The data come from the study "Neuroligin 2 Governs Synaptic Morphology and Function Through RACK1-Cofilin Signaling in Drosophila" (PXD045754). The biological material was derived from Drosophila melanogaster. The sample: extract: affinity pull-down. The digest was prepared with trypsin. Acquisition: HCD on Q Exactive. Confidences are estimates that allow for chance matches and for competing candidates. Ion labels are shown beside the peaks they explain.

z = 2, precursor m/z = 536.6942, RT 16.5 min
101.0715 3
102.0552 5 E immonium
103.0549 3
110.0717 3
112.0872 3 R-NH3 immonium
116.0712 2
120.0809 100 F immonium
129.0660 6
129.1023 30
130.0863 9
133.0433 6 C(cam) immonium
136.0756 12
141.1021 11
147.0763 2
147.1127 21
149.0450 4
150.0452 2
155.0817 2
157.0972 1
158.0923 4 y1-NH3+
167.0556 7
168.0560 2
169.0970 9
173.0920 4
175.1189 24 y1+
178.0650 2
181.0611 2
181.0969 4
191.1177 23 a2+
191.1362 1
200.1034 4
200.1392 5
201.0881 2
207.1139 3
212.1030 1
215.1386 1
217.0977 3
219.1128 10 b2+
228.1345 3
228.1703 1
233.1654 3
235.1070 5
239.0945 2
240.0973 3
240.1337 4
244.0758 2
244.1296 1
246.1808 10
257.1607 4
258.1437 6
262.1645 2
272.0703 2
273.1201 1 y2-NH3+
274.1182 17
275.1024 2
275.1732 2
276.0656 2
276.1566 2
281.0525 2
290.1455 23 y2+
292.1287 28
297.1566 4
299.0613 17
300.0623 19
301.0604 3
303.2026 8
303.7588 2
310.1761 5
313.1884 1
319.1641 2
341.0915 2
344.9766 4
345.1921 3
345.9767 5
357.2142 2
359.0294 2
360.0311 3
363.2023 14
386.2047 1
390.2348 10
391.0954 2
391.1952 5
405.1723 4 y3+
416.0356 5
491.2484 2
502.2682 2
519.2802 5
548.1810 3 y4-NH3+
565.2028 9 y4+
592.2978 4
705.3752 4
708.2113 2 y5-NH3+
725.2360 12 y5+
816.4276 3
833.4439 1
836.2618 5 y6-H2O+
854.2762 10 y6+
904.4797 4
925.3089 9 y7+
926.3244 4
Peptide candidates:
* FAEC[Carbamidomethyl]C[Carbamidomethyl]DDR (very strong, 99%)
Modified residues: carbamidomethylation on C4 and carbamidomethylation on C5
Precursor mass error: -1.1 ppm
Backbone bonds with an ion: 7 of 7
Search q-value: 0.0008